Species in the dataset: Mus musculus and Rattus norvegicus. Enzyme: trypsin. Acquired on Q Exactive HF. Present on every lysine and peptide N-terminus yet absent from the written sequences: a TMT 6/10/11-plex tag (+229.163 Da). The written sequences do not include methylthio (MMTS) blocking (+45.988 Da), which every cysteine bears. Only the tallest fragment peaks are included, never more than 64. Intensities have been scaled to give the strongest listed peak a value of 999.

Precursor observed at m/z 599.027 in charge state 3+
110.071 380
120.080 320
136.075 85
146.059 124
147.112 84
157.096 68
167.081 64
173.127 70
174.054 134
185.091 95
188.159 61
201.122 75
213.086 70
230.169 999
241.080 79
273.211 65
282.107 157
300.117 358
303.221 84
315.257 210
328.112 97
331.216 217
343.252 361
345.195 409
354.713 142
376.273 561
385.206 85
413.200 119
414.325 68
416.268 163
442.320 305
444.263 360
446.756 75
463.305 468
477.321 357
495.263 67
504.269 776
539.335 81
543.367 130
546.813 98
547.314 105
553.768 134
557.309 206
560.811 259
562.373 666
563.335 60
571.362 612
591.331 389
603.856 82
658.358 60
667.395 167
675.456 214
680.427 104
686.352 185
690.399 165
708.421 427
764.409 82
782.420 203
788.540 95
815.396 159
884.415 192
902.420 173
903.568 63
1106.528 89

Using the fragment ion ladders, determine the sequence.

The neutral mass of the precursor (m/z 599.027, 3+) is 1794.059 Da.

Stepping through the y ions from the C-terminus, beginning from water plus a proton (19.018):
y1 376.273: +357.255 = K(+229.16)
y2 463.305: +87.032 = S
y3 562.373: +99.068 = V
y4 675.456: +113.083 = L/I
y5 788.540: +113.084 = L/I
y6 903.568: +115.028 = D
Between the last y ion and the whole peptide (MH+): 891.50 = a gap (residues unknown)

b series, read from the N-terminus, starting from a proton (1.007):
b1 343.252: +342.245 = L/I with the terminal +229.16
b2 442.320: +99.068 = V
b3 571.362: +129.042 = E
b4 708.421: +137.059 = H

b 708.421 plus y 903.568 differs from the neutral mass plus two protons by 184.08 = a mass that would fit P + S

Combined: LVEH<gap 184.08>DLLVSK. These steps give only the mass of each gap. Any L could be I.

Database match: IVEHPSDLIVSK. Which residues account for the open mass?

184.08 Da is PS, whose residues add up to 184.085.
Its calculated mass is 1794.066 Da, and the precursor gives 1794.059.

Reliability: 99%
Matched peaks:
immonium H	110.071
int(PS-CO)	157.096
int(PS-H2O)	167.081
int(PS)	185.091
whole tag	230.169
int(PSD-H2O)	282.107
int(PSD)	300.117
a(1)	315.257
b(1)	343.252
b(4)++	354.713
y(1)	376.273
int(PSDL)	413.200
a(2)	414.325
b(2)	442.320
b(6)++	446.756
y(2)	463.305
b(7)-H2O++	495.263
b(7)++	504.269
a(3)	543.367
b(8)++	560.811
y(3)	562.373
b(3)	571.362
y(9)-H2O++	603.856
y(4)	675.456
a(4)	680.427
b(4)	708.421
y(5)	788.540
y(6)	903.568